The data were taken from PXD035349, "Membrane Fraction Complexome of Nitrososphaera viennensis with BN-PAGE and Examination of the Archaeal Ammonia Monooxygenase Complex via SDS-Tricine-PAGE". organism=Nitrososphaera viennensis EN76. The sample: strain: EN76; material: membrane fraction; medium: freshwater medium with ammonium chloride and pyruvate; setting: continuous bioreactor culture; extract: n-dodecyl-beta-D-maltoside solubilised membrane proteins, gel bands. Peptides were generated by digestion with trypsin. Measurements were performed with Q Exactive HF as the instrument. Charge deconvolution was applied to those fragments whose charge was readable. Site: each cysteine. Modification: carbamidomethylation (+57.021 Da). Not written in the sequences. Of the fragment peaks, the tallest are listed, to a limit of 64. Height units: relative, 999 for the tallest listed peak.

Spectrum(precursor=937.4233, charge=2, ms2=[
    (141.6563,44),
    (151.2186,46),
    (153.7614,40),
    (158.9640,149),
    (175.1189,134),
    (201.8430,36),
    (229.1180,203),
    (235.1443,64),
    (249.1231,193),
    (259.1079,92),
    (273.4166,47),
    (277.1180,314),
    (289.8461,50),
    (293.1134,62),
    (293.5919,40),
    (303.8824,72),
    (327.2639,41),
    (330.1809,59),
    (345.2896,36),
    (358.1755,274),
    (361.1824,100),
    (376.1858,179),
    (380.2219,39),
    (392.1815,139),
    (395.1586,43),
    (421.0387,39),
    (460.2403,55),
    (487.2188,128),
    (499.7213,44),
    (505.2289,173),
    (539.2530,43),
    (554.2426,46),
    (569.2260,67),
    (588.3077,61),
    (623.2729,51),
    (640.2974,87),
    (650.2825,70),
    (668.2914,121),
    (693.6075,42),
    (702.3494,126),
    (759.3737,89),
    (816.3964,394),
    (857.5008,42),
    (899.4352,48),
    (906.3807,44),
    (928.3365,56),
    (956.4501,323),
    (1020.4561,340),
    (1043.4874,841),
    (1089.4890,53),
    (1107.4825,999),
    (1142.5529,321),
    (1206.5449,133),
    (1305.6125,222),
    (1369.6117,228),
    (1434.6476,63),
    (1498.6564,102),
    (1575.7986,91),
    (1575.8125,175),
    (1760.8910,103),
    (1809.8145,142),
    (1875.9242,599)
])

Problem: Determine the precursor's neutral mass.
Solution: Multiplying (m/z − 1.00728) by 2 gives a neutral mass of 1872.832 Da.

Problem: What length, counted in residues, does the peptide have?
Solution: Residues: 19.

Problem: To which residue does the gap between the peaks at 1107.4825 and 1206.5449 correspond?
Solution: Between the peaks lies a gap of 99.0624, matching valine (V), for which the residue mass is 99.0684.

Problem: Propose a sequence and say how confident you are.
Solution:
  EFVEYVSGM[Oxidation]GGGGGGLGER, 99%

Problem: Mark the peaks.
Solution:
175.1189  y1 +R
361.1824  y3 +GE
588.3077  y6 +GGL
702.3494  y8 +GG
759.3737  y9 +G
816.3964  y10 +G
1020.4561  y12 +GM[Oxidation]
1107.4825  y13 +S
554.2426  y13^2+
1206.5449  y14 +V
1369.6117  y15 +Y
1498.6564  y16 +E
277.1180  b2 +EF
376.1858  b3 +V
505.2289  b4 +E
668.2914  b5 +Y
899.4352  y11-CH4SO
956.4501  y12-CH4SO
1043.4874  y13-CH4SO
1142.5529  y14-CH4SO
1305.6125  y15-CH4SO
259.1079  b2-H2O
358.1755  b3-H2O
487.2188  b4-H2O
650.2825  b5-H2O
249.1231  a2
640.2974  a5
229.1180  int(VE)
293.1134  int(EY)
392.1815  int(VEY)
539.2530  int(FVEY)